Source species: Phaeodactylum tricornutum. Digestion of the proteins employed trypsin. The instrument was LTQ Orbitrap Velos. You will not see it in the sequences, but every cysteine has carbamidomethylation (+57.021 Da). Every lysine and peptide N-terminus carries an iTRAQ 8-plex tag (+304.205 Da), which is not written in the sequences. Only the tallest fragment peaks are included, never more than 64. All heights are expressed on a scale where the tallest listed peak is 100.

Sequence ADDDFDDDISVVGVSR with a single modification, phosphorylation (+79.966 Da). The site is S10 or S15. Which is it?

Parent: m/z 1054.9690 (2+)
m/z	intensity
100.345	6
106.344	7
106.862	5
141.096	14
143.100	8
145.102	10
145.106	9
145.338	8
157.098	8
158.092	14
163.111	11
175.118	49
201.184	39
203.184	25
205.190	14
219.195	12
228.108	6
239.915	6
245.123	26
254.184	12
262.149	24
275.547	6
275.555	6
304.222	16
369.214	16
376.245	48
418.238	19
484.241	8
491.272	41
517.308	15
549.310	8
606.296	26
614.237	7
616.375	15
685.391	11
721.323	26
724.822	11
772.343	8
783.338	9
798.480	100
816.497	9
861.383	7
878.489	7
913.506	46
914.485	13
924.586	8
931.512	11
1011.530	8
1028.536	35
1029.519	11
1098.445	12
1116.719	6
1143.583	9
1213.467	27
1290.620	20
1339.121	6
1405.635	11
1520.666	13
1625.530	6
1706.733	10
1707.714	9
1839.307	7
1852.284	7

The signal assigned to y2 at 262.149, y4 at 418.238 and y6 at 616.375 is compatible with S10 and not with S15. The modification is on S10: ADDDFDDDIS[Phospho]VVGVSR.

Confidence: 99%
Assigned peaks:
ion	m/z
y1 +R	175.118
y2 +S	262.149
y4 +GV	418.238
y5 +V	517.308
y6 +V	616.375
b1 +A	376.245
b2 +D	491.272
b3 +D	606.296
b4 +D	721.323
b7 +FDD	1098.445
b8 +D	1213.467
y1-NH3	158.092
y2-NH3	245.123
y7-H3PO4	685.391
y8-H3PO4	798.480
y9-H3PO4	913.506
y10-H3PO4	1028.536
y12-H3PO4	1290.620
y13-H3PO4	1405.635
y14-H3PO4	1520.666